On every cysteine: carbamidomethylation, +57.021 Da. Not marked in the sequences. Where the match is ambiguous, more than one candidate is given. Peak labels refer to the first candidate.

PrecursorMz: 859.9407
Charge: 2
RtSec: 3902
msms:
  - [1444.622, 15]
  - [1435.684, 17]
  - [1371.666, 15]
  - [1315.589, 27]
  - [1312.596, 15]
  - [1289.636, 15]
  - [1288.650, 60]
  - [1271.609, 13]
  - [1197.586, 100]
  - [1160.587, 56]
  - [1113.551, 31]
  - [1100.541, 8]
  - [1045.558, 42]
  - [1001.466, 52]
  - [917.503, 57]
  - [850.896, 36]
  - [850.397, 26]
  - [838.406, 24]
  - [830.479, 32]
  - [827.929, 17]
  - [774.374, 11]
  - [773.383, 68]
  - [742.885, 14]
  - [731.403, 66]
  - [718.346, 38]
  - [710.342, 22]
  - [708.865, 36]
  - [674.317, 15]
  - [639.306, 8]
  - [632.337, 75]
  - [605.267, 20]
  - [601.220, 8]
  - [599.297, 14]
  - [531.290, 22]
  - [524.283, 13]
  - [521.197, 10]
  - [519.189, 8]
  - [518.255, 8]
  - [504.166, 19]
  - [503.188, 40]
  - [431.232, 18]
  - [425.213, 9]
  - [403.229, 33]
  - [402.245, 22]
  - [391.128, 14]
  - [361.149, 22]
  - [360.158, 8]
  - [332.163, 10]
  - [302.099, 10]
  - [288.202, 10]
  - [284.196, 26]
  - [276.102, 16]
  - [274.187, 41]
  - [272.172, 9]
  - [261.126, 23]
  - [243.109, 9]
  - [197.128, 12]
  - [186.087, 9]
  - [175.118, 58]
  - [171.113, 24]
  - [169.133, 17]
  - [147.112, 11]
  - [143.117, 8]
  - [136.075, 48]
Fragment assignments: 175.12 is y1 +R, 288.20 is y2 +L, 402.25 is y3 +N, 531.29 is y4 +E, 632.34 is y5 +T, 731.40 is y6 +V, 830.48 is y7 +V, 917.50 is y8 +S, 1045.56 is y9 +Q, 1160.59 is y10 +D, 1288.65 is y11 +Q, 1435.68 is y12 +M[+15.9949], 718.35 is y12++, 171.11 is b2 +VA, 284.20 is b3 +I, 431.23 is b4 +M[+15.9949], 674.32 is b6 +QD, 143.12 is a2, 261.13 is internal IM[+15.9949], 276.10 is internal M[+15.9949]Q, 332.16 is internal AIM[+15.9949], 391.13 is internal M[+15.9949]QD, 519.19 is internal M[+15.9949]QDQ
First choice: VAIM[+15.9949]QDQSVVTENLR (firm)
PTMs: oxidation on M4
Molecular formula: C71H123N21O26S
Bond coverage: 13 of 14
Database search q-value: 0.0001
Protein match: protein-histidine N-methyltransferase (Mp_7g19620, A0AAF6C1H8)
Protein positions: 416-430
Neutral mass: 1717.867 Da
Stretches of unproven order: V1-A2
Likely co-fragmented peptide: QGGYDPVYQADVSYR [z=2] - 186.09 is b2, 243.11 is b3, 425.21 is y3, 521.20 is b5, 524.28 is y4, 639.31 is y5, 710.34 is y6, 838.41 is y7, 1001.47 is y8, 1100.54 is y9, 1197.59 is y10

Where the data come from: Source organism: Marchantia polymorpha. Sample details: run type: fraction series; material: thallus with rhizoids; pooled conditions: Tak-1, Tak-2, Mpfer-1, Mpmri-1; extract: strong cation exchange fractionation; fraction: SCX fraction 5. Enzyme used for proteolysis: trypsin. Fragment spectra were generated by HCD and measured on Q Exactive Plus.